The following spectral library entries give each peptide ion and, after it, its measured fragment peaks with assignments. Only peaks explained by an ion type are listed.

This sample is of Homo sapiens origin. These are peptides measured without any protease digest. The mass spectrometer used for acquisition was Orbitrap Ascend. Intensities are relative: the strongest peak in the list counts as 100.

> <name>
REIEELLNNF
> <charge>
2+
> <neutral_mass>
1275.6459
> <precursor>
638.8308
mass/charge,relative abundance (%),label
120.08,38,imm F
166.09,6,y1+
229.09,6,internal-NN
263.10,7,y2-NH3+
280.13,8,y2+
342.18,4,internal-LNN
377.15,8,y3-NH3+
399.24,5,b3+
528.28,13,b4+
547.78,8,b9-NH3++
630.32,9,precursor-NH3++
657.32,49,b5+
742.41,9,a6+
752.40,7,b6-H2O+
770.41,100,b6+
855.49,21,a7+
883.49,79,b7+
969.54,7,a8+
997.53,57,b8+
1111.57,20,b9+
Match confidence: confident, 99%

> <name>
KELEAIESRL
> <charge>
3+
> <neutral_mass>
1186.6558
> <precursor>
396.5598
mass/charge,relative abundance (%),label
132.10,4,y1+
240.13,5,b2-H2O+
258.15,8,b2+
271.18,3,y2-NH3+
314.17,3,internal-LEA
353.22,3,b3-H2O+
355.17,5,internal-ESR-H2O
371.23,5,b3+
373.18,10,internal-ESR
375.24,37,y3+
482.26,3,b4-H2O+
486.27,20,y4-H2O+
500.27,8,b4+
504.28,100,y4+
543.31,5,a5+
553.30,14,b5-H2O+
571.31,45,b5+
617.36,13,y5+
Match confidence: fairly confident, 90%
Runners-up: EKLEALESLR - doubtful, 5%

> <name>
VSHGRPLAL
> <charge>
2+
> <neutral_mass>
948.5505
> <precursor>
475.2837
mass/charge,relative abundance (%),label
110.07,7,imm H
132.10,6,y1+
159.11,4,a2+
225.10,4,internal-SH
324.17,4,b3+
374.22,4,b7++
626.40,35,y6+
730.40,4,b7-NH3+
763.46,100,y7+
818.46,8,b8+
833.47,3,y8-NH3+
850.49,44,y8+
Match confidence: confident, 99%

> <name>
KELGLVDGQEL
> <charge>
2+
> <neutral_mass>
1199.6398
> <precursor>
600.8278
mass/charge,relative abundance (%),label
132.10,23,y1+
240.13,23,b2-H2O+
243.13,100,y2-H2O+
301.11,15,internal-DGQ
371.23,23,b3+
541.33,36,b5+
640.40,65,b6+
755.43,38,b7+
1069.56,64,b10+
Match confidence: confident, 99%

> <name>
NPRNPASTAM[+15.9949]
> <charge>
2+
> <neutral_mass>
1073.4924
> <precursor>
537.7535
mass/charge,relative abundance (%),label
166.05,69,y1+
237.09,37,y2+
482.25,31,b4+
650.34,63,b6+
737.37,21,b7+
838.42,40,b8+
881.46,27,a9+
909.45,100,b9+
Match confidence: confident, 99%